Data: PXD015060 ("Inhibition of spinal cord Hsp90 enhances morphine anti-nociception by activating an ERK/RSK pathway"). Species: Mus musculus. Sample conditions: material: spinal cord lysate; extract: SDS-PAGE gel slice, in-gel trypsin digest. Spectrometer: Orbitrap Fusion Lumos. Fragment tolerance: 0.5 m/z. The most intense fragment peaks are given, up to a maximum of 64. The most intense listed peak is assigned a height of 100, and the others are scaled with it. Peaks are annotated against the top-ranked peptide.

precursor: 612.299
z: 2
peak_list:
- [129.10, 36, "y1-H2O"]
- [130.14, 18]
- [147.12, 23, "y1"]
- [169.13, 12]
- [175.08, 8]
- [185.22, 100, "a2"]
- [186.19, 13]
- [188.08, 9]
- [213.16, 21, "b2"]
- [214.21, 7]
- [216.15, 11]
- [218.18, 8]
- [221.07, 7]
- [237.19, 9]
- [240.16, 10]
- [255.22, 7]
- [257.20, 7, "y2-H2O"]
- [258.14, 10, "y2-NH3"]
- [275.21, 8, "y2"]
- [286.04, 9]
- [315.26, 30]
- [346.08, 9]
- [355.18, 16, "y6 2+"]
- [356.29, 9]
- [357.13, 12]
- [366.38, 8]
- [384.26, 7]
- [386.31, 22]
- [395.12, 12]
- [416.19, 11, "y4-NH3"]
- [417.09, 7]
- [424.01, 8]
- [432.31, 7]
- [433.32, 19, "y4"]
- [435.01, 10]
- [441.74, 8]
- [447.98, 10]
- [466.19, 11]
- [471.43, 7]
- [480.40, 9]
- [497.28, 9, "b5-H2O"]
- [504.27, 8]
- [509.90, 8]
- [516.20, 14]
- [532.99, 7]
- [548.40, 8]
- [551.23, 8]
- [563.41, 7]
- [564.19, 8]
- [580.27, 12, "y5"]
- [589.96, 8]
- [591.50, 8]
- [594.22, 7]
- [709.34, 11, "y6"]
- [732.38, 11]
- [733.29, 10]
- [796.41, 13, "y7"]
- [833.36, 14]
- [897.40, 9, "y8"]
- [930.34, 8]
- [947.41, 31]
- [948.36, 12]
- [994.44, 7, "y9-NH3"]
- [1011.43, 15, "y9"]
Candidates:
  VINTSEM[Oxidation]SAQK	high, 99%
PTMs: oxidation on M7; Monoisotopic mass: 1222.5864 Da; Bonds covered: 8 of 10; Protein: E3 ubiquitin-protein ligase TTC3 (Ttc3, O88196); Location: 1564-1574; Observed mass: 1222.583 Da; Residues whose order the peaks leave open: V1-I2, S8-A9